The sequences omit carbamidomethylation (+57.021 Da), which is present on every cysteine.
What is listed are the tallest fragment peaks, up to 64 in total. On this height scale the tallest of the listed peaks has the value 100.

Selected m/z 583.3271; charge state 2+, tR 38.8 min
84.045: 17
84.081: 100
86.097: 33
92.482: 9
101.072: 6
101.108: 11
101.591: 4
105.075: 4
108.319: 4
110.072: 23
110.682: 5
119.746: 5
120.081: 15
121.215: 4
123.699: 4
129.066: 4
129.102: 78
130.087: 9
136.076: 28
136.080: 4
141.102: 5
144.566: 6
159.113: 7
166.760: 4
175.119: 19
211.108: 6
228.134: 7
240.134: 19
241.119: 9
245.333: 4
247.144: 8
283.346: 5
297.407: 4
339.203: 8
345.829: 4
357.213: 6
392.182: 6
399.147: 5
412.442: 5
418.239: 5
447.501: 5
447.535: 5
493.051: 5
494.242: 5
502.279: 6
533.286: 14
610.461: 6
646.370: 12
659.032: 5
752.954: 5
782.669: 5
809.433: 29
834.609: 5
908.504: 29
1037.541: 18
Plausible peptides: {"KEVYIMQVR": 0.90}
Formula: C52H88N14O14S
Theoretical neutral mass: 1164.6325 Da
Precursor error: +6.1 ppm
Share of listed intensity explained: 55%
From protein: RRM domain-containing protein (grsf1, A0A8C4IJA8)
Measured neutral mass: 1164.640 Da
What each peak is:
84.08 → K-17 immonium
86.10 → L/I immonium
908.50 → y7
809.43 → y6
136.08 → Y immonium
240.13 → b2-18
175.12 → y1
1037.54 → y8
84.05 → E-18 immonium
533.29 → y4
646.37 → y5
101.11 → a1
241.12 → b2-17
339.20 → b3-18
101.07 → Q immonium
357.21 → b3
392.18 → EVY internal

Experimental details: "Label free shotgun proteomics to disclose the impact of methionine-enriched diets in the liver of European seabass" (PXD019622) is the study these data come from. The sample was taken from Dicentrarchus labrax. Experimental condition: material: liver; time: 85 days of feeding. Proteolytic enzyme: trypsin. Tandem mass spectra were obtained on Q Exactive.